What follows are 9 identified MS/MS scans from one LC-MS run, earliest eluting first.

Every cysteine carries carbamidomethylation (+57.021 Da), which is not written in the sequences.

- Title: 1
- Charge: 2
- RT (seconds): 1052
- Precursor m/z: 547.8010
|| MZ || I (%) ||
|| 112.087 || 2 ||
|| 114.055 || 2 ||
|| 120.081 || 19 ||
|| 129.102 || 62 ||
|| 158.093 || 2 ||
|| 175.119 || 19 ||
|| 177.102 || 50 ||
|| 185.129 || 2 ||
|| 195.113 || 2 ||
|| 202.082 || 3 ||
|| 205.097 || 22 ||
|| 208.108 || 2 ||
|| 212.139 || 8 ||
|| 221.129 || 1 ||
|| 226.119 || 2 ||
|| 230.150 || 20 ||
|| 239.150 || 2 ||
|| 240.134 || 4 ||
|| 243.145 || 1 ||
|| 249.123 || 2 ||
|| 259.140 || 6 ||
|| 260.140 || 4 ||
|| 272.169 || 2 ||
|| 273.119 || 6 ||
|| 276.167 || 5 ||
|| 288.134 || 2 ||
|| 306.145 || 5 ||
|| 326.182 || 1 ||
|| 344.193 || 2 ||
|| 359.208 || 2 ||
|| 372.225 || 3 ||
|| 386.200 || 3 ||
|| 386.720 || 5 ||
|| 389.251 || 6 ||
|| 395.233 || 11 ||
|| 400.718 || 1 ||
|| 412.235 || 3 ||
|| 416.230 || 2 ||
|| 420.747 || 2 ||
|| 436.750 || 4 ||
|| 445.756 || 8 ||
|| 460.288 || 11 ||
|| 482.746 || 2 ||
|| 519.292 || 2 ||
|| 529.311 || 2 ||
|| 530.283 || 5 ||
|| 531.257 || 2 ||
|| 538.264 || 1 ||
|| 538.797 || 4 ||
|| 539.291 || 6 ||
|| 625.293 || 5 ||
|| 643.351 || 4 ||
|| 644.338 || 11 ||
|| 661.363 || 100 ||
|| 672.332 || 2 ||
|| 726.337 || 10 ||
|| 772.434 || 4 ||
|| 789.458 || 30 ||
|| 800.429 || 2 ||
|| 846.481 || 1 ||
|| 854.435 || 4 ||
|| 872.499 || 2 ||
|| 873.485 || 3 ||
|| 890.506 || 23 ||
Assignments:
ion	m/z
y1	175.119
y2	276.167
y3	389.251
y4	460.288
y6	661.363
y7	789.458
y7^2+	395.233
y8	890.506
y8^2+	445.756
y9^2+	519.292
b2	205.097
b3	306.145
y1-NH3	158.093
y2-NH3	259.140
y3-NH3	372.225
y5-H2O	529.311
y6-H2O	643.351
y6-NH3	644.338
y7-NH3	772.434
y7-NH3^2+	386.720
y8-H2O	872.499
y8-NH3	873.485
y8-H2O^2+	436.750
b3-H2O	288.134
b4-H2O	416.230
b5-NH3	531.257
a2	177.102
precursor-H2O^2+	538.797
precursor-NH3^2+	539.291
int AL	185.129
int NS	202.082
int TK-H2O	212.139
int FT-CO	221.129
int TK	230.150
int KN	243.145
int FT	249.123
int NSA	273.119
int TKN-H2O	326.182
int TKN	344.193
imm(R-NH3)	112.087
imm(F)	120.081
Match: GFTKNSALTR, almost certain

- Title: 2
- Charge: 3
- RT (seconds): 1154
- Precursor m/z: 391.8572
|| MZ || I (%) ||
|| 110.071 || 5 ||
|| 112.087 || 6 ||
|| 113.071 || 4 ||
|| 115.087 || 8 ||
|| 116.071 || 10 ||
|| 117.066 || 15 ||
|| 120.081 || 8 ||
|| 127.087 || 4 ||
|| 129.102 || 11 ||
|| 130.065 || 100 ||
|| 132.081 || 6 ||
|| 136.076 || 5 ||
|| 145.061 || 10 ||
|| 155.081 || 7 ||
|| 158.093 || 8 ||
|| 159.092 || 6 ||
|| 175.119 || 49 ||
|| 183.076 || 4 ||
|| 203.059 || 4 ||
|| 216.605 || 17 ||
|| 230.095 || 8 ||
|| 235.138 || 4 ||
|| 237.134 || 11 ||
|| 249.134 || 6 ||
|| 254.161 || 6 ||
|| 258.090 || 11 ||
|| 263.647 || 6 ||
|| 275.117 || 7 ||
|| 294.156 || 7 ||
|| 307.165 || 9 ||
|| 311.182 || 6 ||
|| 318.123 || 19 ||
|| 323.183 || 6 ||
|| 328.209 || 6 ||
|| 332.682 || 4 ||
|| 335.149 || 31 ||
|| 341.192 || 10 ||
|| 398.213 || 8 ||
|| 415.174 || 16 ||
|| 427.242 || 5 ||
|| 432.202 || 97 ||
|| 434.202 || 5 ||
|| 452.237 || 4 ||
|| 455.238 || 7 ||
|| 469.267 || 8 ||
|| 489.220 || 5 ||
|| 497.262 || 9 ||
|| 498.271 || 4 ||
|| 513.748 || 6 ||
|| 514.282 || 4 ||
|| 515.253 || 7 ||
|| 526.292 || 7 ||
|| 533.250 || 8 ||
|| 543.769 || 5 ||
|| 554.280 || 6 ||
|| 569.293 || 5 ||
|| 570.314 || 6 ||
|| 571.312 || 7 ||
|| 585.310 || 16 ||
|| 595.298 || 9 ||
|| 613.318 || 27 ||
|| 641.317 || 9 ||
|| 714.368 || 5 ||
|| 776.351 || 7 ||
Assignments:
ion	m/z
y1	175.119
y2	335.149
y3	432.202
y3^2+	216.605
y4	533.250
y6	776.351
y8^2+	515.253
y9^2+	543.769
b2	145.061
b4	398.213
b5	455.238
b6	641.317
y1-NH3	158.093
y2-NH3	318.123
y3-NH3	415.174
a2	117.066
a5	427.242
a6	613.318
int GP-CO	127.087
int GP	155.081
int PC-CO	230.095
int PR	254.161
int PC	258.090
int GPR	311.182
int PRGW	497.262
imm(R-NH3)	112.087
imm(W)	159.092
Match: SGPRGWTPCR, almost certain

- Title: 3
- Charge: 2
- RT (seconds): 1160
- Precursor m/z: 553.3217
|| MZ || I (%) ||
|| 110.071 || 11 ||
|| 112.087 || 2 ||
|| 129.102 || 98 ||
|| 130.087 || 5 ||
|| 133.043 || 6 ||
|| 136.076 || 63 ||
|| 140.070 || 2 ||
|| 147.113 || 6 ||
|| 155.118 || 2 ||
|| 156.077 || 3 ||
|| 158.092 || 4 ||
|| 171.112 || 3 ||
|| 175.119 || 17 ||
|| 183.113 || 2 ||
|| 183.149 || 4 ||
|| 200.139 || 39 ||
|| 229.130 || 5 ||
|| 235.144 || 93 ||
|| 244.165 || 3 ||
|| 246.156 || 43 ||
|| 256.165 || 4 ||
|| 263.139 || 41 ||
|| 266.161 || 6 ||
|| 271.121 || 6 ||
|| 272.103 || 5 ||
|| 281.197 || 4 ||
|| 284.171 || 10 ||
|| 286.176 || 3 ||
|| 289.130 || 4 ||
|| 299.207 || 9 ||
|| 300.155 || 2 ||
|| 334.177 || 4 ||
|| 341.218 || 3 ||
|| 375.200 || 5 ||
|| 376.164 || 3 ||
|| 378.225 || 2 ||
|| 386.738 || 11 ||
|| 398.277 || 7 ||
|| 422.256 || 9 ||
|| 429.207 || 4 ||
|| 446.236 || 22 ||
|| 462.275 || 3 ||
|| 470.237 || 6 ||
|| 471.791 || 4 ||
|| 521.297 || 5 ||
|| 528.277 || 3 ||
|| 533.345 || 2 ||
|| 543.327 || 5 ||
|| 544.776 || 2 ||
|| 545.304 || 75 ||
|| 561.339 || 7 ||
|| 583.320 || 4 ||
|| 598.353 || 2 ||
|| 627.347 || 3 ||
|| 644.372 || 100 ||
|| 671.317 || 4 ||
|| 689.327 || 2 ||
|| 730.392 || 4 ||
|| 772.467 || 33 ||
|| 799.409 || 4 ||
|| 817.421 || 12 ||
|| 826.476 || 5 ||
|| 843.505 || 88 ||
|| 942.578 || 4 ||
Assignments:
ion	m/z
y1	175.119
y2	246.156
y3	375.200
y4	446.236
y5	545.304
y6	644.372
y7	772.467
y7^2+	386.738
y8	843.505
y8^2+	422.256
y9	942.578
y9^2+	471.791
b2	263.139
b3	334.177
b4	462.275
b5	561.339
y1-NH3	158.092
y2-NH3	229.130
y4-NH3	429.207
y5-NH3	528.277
y6-NH3	627.347
y7-NH3^2+	378.225
y8-NH3	826.476
b5-H2O	543.327
a2	235.144
a5	533.345
int VA	171.112
int AK	200.139
int VAK	299.207
int VAE	300.155
int VAKV	398.277
imm(R-NH3)	112.087
imm(Y)	136.076
Match: YVAKVVAEAR, almost certain

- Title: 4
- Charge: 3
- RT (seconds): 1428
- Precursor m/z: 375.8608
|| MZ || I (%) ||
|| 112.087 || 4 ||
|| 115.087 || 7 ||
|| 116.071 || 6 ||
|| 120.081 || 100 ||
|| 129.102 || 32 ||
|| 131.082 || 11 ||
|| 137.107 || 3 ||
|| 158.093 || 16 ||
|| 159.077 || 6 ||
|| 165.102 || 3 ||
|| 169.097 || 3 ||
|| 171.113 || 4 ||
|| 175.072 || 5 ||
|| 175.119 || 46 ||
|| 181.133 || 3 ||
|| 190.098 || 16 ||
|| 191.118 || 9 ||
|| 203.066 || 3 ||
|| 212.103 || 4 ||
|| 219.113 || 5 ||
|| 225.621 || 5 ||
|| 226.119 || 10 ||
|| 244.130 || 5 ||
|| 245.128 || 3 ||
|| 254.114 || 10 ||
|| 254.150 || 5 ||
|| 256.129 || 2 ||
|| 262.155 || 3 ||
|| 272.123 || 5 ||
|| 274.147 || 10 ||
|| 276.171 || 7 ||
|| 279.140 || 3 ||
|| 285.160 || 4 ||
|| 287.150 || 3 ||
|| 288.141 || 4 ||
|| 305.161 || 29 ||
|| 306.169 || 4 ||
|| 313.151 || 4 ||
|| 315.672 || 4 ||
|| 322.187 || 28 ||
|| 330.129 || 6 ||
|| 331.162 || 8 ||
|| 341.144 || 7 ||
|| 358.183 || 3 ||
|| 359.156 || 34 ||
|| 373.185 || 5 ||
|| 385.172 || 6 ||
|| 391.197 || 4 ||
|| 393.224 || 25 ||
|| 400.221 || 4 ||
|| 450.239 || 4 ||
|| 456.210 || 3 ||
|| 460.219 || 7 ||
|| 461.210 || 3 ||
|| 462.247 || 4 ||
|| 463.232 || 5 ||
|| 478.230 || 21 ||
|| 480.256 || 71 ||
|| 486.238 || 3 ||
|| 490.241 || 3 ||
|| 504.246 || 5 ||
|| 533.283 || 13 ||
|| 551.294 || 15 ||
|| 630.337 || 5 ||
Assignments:
ion	m/z
y1	175.119
y2	322.187
y3	393.224
y4	480.256
y5	551.294
b2	276.171
b3	391.197
b4	478.230
y1-NH3	158.093
y2-NH3	305.161
y4-H2O	462.247
y4-NH3	463.232
y5-H2O	533.283
y6-H2O	630.337
y6-H2O^2+	315.672
b3-H2O	373.185
b4-H2O	460.219
b5-H2O^2+	279.140
int AS-CO	131.082
int AS	159.077
int PA	169.097
int DS-CO	175.072
int AF-CO	191.118
int DS	203.066
int AF	219.113
int KD	244.130
int SPA	256.129
int KDS-H2O	313.151
int KDS	331.162
imm(R-NH3)	112.087
imm(F)	120.081
Match: FKDSPASAFR, almost certain

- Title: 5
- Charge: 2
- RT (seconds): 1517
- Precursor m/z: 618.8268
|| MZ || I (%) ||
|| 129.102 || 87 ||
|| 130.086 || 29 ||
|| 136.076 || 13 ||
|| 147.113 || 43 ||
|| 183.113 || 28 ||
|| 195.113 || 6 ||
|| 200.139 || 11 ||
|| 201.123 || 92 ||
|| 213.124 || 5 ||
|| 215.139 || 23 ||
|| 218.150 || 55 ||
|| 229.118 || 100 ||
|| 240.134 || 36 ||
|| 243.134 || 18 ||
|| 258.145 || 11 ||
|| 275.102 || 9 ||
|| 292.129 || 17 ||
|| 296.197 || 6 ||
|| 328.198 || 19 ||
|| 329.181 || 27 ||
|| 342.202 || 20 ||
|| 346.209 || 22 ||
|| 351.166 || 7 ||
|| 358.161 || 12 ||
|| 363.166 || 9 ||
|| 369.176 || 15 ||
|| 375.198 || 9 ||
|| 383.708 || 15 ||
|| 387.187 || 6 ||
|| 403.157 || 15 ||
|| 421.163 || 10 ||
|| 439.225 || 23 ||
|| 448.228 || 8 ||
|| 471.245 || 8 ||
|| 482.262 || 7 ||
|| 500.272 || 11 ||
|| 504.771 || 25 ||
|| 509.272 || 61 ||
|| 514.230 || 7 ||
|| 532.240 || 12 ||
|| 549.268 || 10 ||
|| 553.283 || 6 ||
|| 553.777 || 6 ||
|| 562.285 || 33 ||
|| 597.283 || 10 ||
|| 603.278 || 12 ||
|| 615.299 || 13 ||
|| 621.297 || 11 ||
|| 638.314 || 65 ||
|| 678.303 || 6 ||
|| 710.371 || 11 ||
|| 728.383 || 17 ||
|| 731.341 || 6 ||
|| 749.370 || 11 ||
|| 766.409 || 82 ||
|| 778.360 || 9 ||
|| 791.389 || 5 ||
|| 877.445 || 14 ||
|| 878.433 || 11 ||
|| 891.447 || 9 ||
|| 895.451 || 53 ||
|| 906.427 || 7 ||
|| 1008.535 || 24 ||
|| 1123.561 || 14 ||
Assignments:
ion	m/z
y1	147.113
y2	218.150
y3	346.209
y4	509.272
y5	638.314
y6	766.409
y6^2+	383.708
y7	895.451
y7^2+	448.228
y8	1008.535
y8^2+	504.771
y9	1123.561
y9^2+	562.285
b2	229.118
b3	342.202
b4	471.245
b6	728.383
b7	891.447
y1-H2O	129.102
y1-NH3	130.086
y2-H2O	200.139
y3-H2O	328.198
y3-NH3	329.181
y6-NH3^2+	375.198
y7-H2O	877.445
y7-NH3	878.433
y7-H2O^2+	439.225
y9-H2O^2+	553.283
y9-NH3^2+	553.777
b6-H2O	710.371
a2	201.123
int LE-CO	215.139
int EK-H2O	240.134
int LE	243.134
int EK	258.145
int YQ	292.129
int DLE	358.161
int YQA	363.166
int EKE-H2O	369.176
int EKE	387.187
int LEKE	500.272
int KEYQ	549.268
imm(Y)	136.076
Match: LDLEKEYQAK, almost certain

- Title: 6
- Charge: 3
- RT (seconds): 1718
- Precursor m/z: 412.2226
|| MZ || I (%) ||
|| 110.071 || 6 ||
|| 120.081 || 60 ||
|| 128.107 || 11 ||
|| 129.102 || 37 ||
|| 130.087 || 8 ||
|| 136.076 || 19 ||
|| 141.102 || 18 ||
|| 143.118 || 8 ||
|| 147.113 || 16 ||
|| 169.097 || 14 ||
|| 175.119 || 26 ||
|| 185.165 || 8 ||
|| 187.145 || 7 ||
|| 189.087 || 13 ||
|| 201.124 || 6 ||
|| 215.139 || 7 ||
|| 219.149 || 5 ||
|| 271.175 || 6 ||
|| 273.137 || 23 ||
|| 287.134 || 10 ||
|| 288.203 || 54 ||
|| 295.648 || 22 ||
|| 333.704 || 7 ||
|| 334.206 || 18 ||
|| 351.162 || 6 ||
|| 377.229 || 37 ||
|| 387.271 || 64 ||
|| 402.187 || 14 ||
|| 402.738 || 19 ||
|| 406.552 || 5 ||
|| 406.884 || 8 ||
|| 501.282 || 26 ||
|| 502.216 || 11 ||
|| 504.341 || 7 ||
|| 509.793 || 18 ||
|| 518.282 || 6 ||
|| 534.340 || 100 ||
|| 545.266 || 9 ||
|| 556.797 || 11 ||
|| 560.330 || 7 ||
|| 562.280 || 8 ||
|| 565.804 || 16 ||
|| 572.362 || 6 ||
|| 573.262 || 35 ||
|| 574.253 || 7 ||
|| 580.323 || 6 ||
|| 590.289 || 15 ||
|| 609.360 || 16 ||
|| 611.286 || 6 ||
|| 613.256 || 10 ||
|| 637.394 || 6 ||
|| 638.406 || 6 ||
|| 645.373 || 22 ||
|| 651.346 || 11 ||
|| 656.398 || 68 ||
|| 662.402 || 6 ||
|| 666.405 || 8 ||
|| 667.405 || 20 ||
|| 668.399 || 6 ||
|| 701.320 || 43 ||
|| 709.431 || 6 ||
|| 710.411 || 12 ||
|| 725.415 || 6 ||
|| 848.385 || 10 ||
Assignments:
ion	m/z
y1	175.119
y2	288.203
y3	387.271
y4	534.340
y5	662.402
y8^2+	509.793
b5	573.262
b5^2+	287.134
b6	701.320
b6^2+	351.162
b7	848.385
y2-NH3	271.175
y5-NH3	645.373
y8-NH3^2+	501.282
y9-NH3^2+	565.804
a2	189.087
a5	545.266
precursor-NH3^3+	406.552
imm(F)	120.081
precursor-NH3^3+ 13C	406.884
Match: SEREAQFVLR, almost certain

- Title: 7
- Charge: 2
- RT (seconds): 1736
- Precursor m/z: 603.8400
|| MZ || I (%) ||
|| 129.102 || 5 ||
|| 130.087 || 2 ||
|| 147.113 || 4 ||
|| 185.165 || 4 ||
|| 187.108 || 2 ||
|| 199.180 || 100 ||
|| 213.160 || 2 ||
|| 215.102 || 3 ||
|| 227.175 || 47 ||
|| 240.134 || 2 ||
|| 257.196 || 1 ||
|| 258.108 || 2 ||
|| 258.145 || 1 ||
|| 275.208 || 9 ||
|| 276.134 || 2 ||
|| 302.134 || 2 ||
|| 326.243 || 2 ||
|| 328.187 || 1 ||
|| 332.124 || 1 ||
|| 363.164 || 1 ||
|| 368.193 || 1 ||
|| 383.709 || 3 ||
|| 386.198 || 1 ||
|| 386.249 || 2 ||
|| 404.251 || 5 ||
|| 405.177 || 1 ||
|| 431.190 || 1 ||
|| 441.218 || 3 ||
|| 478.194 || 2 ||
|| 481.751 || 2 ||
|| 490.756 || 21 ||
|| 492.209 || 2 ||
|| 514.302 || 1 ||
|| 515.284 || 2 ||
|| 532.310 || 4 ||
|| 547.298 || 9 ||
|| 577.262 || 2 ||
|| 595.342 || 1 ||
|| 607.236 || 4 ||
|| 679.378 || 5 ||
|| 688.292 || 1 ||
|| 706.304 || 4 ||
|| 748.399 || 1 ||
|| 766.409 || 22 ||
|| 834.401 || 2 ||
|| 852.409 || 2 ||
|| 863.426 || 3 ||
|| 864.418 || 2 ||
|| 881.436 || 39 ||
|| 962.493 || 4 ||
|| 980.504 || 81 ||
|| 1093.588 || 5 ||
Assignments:
ion	m/z
y1	147.113
y2	275.208
y3	404.251
y4	532.310
y5	679.378
y6	766.409
y6^2+	383.709
y7	881.436
y7^2+	441.218
y8	980.504
y8^2+	490.756
y9	1093.588
y9^2+	547.298
b2	227.175
b3	326.243
y1-H2O	129.102
y1-NH3	130.087
y2-H2O	257.196
y4-H2O	514.302
y4-NH3	515.284
y6-H2O	748.399
y7-H2O	863.426
y8-H2O	962.493
y8-H2O^2+	481.751
a2	199.180
int IV-CO	185.165
int VD-CO	187.108
int IV	213.160
int VD	215.102
int EK-H2O	240.134
int QE	258.108
int EK	258.145
int FQ	276.134
int VDS	302.134
int IVD	328.187
int SFQ	363.164
int FQE	405.177
int DSFQ	478.194
int SFQE	492.209
Match: LIVDSFQEKK, almost certain

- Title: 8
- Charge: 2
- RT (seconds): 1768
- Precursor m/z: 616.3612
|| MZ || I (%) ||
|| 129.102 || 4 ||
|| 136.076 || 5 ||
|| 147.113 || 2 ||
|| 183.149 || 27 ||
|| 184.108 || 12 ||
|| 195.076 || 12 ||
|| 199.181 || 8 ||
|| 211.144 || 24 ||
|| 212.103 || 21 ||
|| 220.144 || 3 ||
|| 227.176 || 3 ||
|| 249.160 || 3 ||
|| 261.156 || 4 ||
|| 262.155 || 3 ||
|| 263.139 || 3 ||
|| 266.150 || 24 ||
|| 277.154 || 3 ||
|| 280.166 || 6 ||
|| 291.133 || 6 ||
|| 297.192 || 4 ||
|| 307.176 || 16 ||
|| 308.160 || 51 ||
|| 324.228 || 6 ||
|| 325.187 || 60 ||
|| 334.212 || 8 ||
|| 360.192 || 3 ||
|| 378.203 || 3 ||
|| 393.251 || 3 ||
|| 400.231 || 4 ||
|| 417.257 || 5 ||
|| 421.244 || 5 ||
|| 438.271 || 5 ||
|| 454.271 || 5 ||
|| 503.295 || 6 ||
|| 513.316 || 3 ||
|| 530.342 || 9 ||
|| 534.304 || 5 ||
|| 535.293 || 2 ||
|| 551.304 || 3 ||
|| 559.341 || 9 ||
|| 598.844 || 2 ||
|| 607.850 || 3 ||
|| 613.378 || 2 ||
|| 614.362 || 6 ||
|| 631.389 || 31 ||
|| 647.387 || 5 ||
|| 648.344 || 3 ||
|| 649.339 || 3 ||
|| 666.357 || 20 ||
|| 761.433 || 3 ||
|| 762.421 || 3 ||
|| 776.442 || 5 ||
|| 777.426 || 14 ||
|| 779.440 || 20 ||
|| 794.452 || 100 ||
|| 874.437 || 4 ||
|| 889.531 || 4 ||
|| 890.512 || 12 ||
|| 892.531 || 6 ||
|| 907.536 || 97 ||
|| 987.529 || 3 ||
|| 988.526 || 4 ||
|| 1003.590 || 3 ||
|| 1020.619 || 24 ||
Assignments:
ion	m/z
y1	147.113
y2	261.156
y3	417.257
y4	530.342
y5	631.389
y6	794.452
y7	907.536
y7^2+	454.271
y8	1020.619
y9^2+	559.341
b2	212.103
b3	325.187
b4	438.271
y1-H2O	129.102
y3-NH3	400.231
y4-NH3	513.316
y5-H2O	613.378
y5-NH3	614.362
y6-H2O	776.442
y6-NH3	777.426
y7-H2O	889.531
y7-NH3	890.512
y8-NH3	1003.590
b2-NH3	195.076
b3-H2O	307.176
b3-NH3	308.160
b4-NH3	421.244
b9-H2O^2+	534.304
a2	184.108
a3	297.192
precursor-NH3^2+	607.850
int PI-CO	183.149
int II-CO	199.181
int PI	211.144
int II	227.176
int IY-CO	249.160
int IY	277.154
int PII	324.228
int IYT-H2O	360.192
int IYT	378.203
imm(Y)	136.076
Match: NPIIYTLRNK, almost certain

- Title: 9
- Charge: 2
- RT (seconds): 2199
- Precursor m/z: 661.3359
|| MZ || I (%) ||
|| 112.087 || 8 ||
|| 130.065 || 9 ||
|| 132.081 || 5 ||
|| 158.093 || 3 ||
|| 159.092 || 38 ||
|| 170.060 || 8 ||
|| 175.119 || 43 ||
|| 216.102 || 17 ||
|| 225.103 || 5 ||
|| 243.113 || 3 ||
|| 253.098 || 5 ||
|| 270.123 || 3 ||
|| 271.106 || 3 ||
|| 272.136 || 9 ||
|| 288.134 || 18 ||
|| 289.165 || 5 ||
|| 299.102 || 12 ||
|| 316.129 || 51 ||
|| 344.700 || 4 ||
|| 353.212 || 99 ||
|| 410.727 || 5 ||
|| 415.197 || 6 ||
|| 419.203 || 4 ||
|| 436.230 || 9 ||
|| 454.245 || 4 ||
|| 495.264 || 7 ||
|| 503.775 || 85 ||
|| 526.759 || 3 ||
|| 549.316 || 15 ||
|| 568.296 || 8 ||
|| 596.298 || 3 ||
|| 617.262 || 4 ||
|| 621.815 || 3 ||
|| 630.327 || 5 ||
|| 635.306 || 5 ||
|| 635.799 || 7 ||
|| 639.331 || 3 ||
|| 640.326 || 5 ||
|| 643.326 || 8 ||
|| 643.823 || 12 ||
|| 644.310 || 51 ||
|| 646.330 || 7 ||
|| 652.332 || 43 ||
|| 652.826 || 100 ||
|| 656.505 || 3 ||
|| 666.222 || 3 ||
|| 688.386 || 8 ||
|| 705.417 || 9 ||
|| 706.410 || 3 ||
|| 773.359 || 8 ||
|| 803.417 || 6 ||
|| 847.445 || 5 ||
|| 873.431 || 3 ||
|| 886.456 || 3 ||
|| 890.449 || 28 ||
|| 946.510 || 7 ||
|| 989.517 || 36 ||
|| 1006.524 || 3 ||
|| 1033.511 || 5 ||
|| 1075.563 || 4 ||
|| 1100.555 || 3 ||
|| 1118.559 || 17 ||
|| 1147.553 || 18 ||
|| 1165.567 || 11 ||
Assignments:
ion	m/z
y1	175.119
y2	289.165
y3	436.230
y4	549.316
y5	705.417
y5^2+	353.212
y6^2+	410.727
y7^2+	454.245
y8^2+	503.775
y9^2+	568.296
b2	316.129
b3	415.197
b5	617.262
b6	773.359
b8	1033.511
b9	1147.553
y1-NH3	158.093
y2-NH3	272.136
y3-NH3	419.203
y5-NH3	688.386
y5-NH3^2+	344.700
y6-NH3	803.417
y7-NH3	890.449
y8-NH3	989.517
y8-NH3^2+	495.264
y9-NH3	1118.559
a2	288.134
precursor-H2O^2+	652.332
precursor-NH3^2+	652.826
imm(R-NH3)	112.087
imm(W)	159.092
Match: WEVSDRIFNR, almost certain

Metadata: Sample details: run type: standard. Fragmentation mode: HCD. Sample: chemically synthesised peptides.